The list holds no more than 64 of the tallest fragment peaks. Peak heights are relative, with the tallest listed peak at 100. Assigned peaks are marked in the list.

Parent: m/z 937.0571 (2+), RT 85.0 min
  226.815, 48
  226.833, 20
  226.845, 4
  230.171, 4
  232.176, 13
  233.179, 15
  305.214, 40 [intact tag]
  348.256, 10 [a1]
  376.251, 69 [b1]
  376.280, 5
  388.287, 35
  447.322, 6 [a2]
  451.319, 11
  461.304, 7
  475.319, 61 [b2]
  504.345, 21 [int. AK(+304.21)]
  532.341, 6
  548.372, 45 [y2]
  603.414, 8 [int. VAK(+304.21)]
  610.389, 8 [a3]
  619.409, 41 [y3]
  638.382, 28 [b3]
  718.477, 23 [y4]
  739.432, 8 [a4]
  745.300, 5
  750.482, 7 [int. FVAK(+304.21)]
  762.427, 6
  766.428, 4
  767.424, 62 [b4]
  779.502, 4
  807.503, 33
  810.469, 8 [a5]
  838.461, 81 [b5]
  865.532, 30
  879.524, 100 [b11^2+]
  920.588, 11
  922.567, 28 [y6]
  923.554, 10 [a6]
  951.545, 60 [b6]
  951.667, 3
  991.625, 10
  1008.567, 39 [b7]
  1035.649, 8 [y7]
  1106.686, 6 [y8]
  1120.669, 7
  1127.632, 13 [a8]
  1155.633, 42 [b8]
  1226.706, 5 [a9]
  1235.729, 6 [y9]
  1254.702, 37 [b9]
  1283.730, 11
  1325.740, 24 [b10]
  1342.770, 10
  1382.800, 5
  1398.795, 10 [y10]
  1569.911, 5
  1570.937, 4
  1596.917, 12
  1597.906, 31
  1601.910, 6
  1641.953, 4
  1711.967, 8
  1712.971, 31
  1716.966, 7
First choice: (+304.21)-AVYEAIGFVAK(+304.21)P
Chance of being right: 99%
Error: -0.5 ppm
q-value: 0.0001
Observed mass: 1872.100 Da
Order not shown by the fragments: none

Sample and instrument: Digestion protease: trypsin. The experiment used Orbitrap Fusion Lumos as its mass spectrometer.